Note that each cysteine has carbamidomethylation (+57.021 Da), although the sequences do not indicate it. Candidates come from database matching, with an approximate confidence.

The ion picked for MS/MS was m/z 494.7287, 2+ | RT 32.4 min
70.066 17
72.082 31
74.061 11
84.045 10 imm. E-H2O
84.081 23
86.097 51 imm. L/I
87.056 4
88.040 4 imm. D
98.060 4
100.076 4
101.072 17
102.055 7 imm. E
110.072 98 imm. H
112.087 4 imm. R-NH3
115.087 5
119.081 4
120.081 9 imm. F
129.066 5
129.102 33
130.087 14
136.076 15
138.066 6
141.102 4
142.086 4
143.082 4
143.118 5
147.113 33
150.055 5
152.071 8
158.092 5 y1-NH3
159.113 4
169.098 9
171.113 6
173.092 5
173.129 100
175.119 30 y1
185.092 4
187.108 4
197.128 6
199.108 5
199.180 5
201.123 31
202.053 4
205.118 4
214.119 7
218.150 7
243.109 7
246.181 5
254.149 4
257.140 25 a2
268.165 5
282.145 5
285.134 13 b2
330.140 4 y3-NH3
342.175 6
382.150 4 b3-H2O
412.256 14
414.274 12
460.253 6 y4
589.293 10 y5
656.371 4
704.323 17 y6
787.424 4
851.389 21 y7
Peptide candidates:
* HFDELGDR [99%]
Intensity explained: 38%
Bond coverage: 5 of 7
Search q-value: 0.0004
From protein: Trehalase (tre-1, G5EC40)
Protein positions: 49-56
Species: Caenorhabditis elegans
Neutral mass: 987.443 Da
Residues whose order the peaks leave open: L5-D7

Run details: Species listed for the study: Caenorhabditis elegans and Homo sapiens. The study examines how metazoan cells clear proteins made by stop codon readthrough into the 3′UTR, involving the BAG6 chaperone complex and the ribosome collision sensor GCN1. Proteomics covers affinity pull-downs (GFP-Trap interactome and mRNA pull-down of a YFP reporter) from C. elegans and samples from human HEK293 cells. The proteins were cleaved with trypsin. Tandem mass spectra were obtained on Q Exactive HF by means of HCD fragmentation.